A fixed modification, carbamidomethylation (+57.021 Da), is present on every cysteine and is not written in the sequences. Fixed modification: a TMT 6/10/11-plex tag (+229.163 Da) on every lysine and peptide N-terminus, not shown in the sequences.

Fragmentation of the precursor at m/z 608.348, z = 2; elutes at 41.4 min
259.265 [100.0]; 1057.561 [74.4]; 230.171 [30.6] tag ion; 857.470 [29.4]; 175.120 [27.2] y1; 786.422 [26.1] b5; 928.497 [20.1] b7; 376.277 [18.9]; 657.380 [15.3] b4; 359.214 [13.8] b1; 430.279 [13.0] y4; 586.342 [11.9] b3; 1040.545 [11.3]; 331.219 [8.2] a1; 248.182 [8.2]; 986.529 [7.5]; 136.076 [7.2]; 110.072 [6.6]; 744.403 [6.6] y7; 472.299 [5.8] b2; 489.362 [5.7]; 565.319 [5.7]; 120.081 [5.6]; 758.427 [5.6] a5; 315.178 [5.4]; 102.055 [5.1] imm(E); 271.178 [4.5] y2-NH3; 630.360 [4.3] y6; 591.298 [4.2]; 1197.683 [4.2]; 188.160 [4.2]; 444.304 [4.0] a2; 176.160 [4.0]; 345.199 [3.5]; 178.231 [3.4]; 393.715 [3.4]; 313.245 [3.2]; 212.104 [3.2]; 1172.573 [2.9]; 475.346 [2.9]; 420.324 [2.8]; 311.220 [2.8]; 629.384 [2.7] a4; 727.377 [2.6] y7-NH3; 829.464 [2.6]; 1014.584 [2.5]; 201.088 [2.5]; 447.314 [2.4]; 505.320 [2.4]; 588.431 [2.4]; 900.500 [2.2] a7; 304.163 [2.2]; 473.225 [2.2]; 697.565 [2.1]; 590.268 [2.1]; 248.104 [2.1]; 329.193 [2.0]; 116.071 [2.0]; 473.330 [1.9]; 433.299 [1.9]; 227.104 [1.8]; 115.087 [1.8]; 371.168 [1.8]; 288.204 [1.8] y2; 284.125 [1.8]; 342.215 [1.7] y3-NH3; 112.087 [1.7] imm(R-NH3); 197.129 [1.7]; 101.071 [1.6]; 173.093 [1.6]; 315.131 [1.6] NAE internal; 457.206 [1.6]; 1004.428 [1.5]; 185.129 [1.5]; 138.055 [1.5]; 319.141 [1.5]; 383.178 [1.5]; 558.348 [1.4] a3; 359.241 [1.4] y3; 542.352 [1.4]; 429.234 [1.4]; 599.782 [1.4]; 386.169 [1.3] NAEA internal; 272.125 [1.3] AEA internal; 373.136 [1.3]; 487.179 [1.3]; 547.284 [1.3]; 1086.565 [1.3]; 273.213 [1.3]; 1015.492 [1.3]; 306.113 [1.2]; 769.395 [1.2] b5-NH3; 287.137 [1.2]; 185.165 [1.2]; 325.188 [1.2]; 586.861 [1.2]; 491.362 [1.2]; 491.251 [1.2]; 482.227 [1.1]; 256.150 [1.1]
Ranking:
* EINAEAALR: 0.99
Mods: only the fixed ones
Theoretical neutral mass: 1214.6822 Da
Share of listed intensity explained: 35%
Cleavages seen: 8 of 8
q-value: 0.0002
Source protein: Trehalose-6-phosphate hydrolase (treA, P39795)
Position in protein: 446-454
Organism: Bacillus subtilis

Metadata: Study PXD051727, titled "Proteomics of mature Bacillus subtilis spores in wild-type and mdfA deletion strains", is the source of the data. Sample species: Bacillus subtilis PY79. Proteins were proteolysed with trypsin. Mass spectrometer used: Orbitrap Fusion.